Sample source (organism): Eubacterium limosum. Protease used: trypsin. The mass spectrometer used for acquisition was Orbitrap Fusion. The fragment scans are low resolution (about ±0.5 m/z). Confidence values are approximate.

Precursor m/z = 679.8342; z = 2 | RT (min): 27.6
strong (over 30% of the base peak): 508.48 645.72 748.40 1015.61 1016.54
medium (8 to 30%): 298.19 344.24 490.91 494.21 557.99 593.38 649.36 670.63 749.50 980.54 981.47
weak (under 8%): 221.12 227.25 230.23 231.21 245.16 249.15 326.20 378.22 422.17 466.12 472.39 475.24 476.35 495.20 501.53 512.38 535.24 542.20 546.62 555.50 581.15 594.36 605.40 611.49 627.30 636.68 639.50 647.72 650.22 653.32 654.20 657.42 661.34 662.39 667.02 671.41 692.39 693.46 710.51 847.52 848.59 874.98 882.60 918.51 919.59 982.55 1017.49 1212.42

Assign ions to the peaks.
227.25	b2-H2O
326.20	b3-H2O
344.24	b3
422.17	y3
494.21	b5-H2O
495.20	b5-H2O M+1
508.48	y9++
512.38	b5
535.24	y4
557.99	y10++
593.38	b6-H2O
594.36	b6-H2O M+1
611.49	b6
649.36	y5
650.22	y5 M+1
670.63	precursor-H2O++
692.39	b7-H2O
710.51	b7
748.40	y6
749.50	y6 M+1
847.52	y7
848.59	y7 M+1
918.51	y8
1015.61	y9
1016.54	y9 M+1

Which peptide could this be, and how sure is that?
{"EDVPAVVNLC[Carbamidomethyl]DK": "99%"}

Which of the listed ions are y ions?
y3, y4, y5, y6, y7, y8, y9 and y10.

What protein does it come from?
Electron transfer flavoprotein small subunit (PTZ04_16340, A0ABT5US82), residues 28 to 39; the same sequence is also encoded elsewhere (other genes: 2).

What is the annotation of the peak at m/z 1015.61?
m/z 1015.61 = y9; the last 9 residues (PAVVNLCDK), charge 1+.

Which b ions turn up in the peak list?
b3, b5, b6 and b7.